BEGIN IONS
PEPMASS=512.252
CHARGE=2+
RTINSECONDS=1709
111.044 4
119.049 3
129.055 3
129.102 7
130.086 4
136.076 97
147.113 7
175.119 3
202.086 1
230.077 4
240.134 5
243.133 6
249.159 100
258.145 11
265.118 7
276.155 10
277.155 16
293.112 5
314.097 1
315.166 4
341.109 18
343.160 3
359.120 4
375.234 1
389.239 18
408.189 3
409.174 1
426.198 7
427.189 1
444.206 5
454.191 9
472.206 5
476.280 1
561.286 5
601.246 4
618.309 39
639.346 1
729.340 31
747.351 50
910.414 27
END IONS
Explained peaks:
y1-18 129.102
y1-17 130.086
imm Y 136.076
y1 147.113
int. GGD 230.077
int. LE 243.133
a2 249.159
y2-18 258.145
int. YQ[Deamidated]-28 265.118
y2 276.155
b2 277.155
int. YQ[Deamidated] 293.112
int. GGDL 343.160
int. Q[Deamidated]GGD 359.120
y3 389.239
y5 561.286
y6 618.309
y7-18 729.340
y7 747.351
y8 910.414
Top candidate: IYQ[Deamidated]GGDLEK, near certain
Modified residues: deamidation on Q3
Formula: C45H70N10O17
Calculated mass: 1022.4920 Da
Matched intensity: 85%
Residues the ladder does not order: G5-D6

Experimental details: organism=Homo sapiens. MS/MS fragmentation: HCD.